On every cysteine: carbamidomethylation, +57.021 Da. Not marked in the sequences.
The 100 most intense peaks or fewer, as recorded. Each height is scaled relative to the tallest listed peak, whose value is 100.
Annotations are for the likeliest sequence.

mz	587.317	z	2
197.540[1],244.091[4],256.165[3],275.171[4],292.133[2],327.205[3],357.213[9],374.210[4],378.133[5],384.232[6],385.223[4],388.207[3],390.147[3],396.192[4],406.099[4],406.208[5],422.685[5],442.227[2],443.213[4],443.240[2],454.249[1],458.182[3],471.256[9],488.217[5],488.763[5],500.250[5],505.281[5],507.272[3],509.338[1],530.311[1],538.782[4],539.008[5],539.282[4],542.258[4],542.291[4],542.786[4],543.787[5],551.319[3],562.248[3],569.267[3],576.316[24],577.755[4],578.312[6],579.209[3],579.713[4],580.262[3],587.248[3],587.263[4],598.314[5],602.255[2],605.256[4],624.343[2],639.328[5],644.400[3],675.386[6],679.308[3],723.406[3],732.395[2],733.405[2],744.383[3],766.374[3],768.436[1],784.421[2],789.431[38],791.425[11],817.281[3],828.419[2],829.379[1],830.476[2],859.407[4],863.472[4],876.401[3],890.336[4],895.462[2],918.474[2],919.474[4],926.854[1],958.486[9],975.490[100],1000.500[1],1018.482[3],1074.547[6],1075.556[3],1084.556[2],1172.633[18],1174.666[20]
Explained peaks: 244.09 internal GEG; 256.17 b3; 275.17 y2; 406.21 y3; 442.23 b5; 505.28 y4; 576.32 y5; 578.31 prec-H2O++; 598.31 b7; 675.39 y6; 732.40 y7; 768.44 b9; 789.43 y8; 918.47 y9; 975.49 y10; 1074.55 y11; 1075.56 y11 13C
Rank 1: VVGEGGVAVMQK
Est. probability: 99%
Close rivals: none
Matched intensity: 44% | Bonds covered: 10 of 11 | Precursor neutral mass: 1172.619 Da | Order not shown by the fragments: Q11-K12

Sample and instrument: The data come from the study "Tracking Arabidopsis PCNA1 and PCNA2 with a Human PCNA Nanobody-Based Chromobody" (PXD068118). This one is from Arabidopsis thaliana. Sample conditions: material: flower buds; treatment: pull-down with RFP-Trap; extract: formaldehyde cross-linked RFP-Trap immunoprecipitate. Peptides were generated by digestion with trypsin. The measurements were made on timsTOF Pro 2.